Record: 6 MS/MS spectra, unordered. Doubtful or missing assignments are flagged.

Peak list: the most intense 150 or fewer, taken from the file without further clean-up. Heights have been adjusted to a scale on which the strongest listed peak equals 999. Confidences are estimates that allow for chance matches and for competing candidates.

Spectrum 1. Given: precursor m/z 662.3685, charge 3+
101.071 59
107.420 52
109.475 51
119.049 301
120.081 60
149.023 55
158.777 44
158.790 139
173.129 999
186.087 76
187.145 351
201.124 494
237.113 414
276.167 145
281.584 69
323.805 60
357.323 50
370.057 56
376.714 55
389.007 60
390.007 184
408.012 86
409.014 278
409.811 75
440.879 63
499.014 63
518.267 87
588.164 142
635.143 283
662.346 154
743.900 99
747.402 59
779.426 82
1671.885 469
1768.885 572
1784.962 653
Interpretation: SILNADVAELLVVEKDTR 0.90
Monoisotopic mass: 1984.0841 Da; Source protein: Dimethyladenosine transferase 1, mitochondrial (TFB1M, Q8WVM0); Position in protein: 72-89; Organism: Homo sapiens; Observed mass: 1984.084 Da
Fragment assignments: [(173.129, "a2+"), (186.087, "internal NA"), (201.124, "b2+"), (276.167, "y2+"), (743.900, "y13++"), (747.402, "y6+"), (779.426, "y14++"), (1671.885, "y15+"), (1784.962, "y16+")]

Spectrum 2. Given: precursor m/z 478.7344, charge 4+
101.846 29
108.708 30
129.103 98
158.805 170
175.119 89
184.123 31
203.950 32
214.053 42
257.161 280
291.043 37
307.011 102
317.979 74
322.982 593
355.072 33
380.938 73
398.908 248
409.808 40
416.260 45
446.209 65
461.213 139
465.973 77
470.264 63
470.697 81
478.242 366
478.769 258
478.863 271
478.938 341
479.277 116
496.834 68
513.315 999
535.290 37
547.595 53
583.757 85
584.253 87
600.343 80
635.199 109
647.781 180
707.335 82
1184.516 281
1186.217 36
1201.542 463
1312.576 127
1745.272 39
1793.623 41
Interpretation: EKKEESHSNDQSPQIR 0.90
Monoisotopic mass: 1910.9082 Da; Source protein: Echinoderm microtubule-associated protein-like 4 (EML4, Q9HC35); Position in protein: 127-142; Organism: Homo sapiens; Observed mass: 1910.908 Da
Fragment assignments: [(175.119, "y1+"), (257.161, "y4++"), (416.260, "y3+"), (513.315, "y4+"), (583.757, "b10-H2O++"), (584.253, "b10-NH3++"), (600.343, "y5+"), (647.781, "b11-H2O++"), (1184.516, "b10+"), (1312.576, "b11+")]

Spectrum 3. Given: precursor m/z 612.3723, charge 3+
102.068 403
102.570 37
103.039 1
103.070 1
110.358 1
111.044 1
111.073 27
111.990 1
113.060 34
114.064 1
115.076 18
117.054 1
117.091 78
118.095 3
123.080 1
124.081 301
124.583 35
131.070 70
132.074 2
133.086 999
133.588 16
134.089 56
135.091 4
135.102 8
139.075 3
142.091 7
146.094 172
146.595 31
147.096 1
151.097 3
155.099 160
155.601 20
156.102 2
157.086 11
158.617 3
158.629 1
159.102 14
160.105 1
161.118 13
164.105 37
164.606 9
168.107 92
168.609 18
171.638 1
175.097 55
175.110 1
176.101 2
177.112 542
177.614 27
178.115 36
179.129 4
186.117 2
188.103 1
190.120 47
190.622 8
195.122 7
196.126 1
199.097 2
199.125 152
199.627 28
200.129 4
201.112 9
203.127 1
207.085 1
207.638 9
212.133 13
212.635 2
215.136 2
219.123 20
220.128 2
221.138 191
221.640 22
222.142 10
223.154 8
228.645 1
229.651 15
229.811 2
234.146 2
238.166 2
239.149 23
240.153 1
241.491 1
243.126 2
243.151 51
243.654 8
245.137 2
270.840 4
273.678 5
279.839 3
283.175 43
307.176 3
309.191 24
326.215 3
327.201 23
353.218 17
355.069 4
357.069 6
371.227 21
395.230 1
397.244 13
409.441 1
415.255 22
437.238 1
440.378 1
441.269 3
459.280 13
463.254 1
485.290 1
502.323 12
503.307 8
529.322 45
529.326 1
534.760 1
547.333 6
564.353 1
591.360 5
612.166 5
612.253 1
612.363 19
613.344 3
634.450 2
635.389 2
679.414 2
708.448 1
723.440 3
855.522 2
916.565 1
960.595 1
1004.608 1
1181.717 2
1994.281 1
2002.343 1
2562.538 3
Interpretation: GKPNFTRHPSLIKLVK 0.60
Observed mass: 1834.095 Da
Fragment assignments: [(133.086, "b3-H2O++"), (133.588, "b3-H2O++ 13C"), (142.091, "b3++"), (283.175, "b3+")]

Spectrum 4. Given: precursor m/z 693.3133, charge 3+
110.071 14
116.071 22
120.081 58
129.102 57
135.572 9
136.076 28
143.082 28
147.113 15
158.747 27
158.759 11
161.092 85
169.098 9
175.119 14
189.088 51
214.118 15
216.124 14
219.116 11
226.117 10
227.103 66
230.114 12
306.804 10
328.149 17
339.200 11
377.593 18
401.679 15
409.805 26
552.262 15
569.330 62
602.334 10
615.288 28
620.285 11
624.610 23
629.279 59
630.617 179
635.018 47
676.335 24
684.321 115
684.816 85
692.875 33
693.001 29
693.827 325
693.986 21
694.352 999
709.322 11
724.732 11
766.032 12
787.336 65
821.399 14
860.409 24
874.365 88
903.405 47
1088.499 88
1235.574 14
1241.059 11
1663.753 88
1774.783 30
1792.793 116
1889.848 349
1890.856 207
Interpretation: TSPEGYAHFTLSGDYYNR 0.99
Monoisotopic mass: 2076.9177 Da; Source protein: Intermembrane lipid transfer protein VPS13D (VPS13D, Q5THJ4); Position in protein: 2742-2759; Organism: Homo sapiens; Observed mass: 2076.918 Da
Fragment assignments: [(110.071, "imm(H)"), (120.081, "imm(F)"), (136.076, "imm(Y)"), (161.092, "a2+"), (175.119, "y1+"), (189.088, "b2+"), (227.103, "internal PE"), (615.288, "y4+"), (630.617, "y16+++"), (787.336, "y6+"), (874.365, "y7+"), (1088.499, "y9+"), (1235.574, "y10+"), (1663.753, "y14+"), (1774.783, "y15-H2O+"), (1792.793, "y15+"), (1889.848, "y16+"), (1890.856, "y16+ 13C")]

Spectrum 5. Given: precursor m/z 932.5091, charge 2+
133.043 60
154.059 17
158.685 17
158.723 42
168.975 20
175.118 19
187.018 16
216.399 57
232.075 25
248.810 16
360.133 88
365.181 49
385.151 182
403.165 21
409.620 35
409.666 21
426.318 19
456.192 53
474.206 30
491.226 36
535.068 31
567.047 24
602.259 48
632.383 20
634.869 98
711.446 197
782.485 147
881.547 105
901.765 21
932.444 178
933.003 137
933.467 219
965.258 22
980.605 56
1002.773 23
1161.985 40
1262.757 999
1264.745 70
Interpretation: ELC(+57.02)AQPGQVVAPGAVLVR 0.90
Monoisotopic mass: 1863.0037 Da; Source protein: RNA polymerase II subunit A C-terminal domain phosphatase (CTDP1, Q9Y5B0); Position in protein: 93-110; Organism: Homo sapiens; Observed mass: 1863.004 Da
Fragment assignments: [(133.043, "imm(C(cam))"), (175.118, "y1+"), (232.075, "internal C(+57.02)A"), (360.133, "internal C(+57.02)AQ"), (385.151, "b3-H2O+"), (403.165, "b3+"), (456.192, "b4-H2O+"), (474.206, "b4+"), (602.259, "b5+"), (711.446, "y7+"), (782.485, "y8+"), (881.547, "y9+"), (980.605, "y10+"), (1262.757, "y13+")]

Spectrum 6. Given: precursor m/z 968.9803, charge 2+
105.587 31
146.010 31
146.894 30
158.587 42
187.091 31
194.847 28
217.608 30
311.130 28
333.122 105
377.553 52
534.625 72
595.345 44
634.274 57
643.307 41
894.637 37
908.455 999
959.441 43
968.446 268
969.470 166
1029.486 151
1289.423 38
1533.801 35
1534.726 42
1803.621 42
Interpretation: M(+15.99)GQAPSQSLLPPAQDQPR 0.60
Observed mass: 1935.946 Da
Fragment assignments: [(333.122, "b3+"), (643.307, "y5+"), (908.455, "y8+"), (1029.486, "b10+"), (1533.801, "y14+")]

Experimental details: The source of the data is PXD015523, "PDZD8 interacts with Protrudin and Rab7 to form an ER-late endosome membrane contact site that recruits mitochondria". Material from Homo sapiens was analysed. Digested with trypsin. Data acquired on Q Exactive Plus. Fragment peaks have been charge-reduced to 1+ wherever their charge could be determined.